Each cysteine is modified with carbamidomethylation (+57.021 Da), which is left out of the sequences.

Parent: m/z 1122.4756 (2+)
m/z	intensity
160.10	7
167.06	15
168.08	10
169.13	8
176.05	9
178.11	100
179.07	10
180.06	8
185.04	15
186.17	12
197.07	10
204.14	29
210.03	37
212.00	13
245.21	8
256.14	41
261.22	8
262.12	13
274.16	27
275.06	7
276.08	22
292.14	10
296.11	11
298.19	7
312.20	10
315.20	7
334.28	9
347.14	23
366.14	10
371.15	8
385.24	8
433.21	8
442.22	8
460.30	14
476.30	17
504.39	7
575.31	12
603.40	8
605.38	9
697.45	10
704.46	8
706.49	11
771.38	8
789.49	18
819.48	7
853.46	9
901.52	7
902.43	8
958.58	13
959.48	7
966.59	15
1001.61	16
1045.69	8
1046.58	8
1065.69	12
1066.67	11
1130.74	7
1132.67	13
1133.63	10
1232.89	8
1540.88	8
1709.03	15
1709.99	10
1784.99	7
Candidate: DCALDEDTCVVIM[+15.9949]TETNNK (99%)
Modifications: oxidation on M13
Cleavages seen: 13 of 18
Observed mass: 2242.937 Da
Stretches of unproven order: D1-C2, T8-V10, T16-N17, N18-K19
Matched peaks: y2 261.22, y4 476.30, y5 605.38, y6 706.49, y7 853.46, y8 966.59, y9 1065.69, y13 1540.88, y15 1784.99, b2 276.08, b3 347.14, b4 460.30, b5 575.31, b7 819.48, b4-H2O 442.22, b8-H2O 902.43

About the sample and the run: Digestion: trypsin. The fragments were produced by HCD. Fragment tolerance: 0.5 m/z.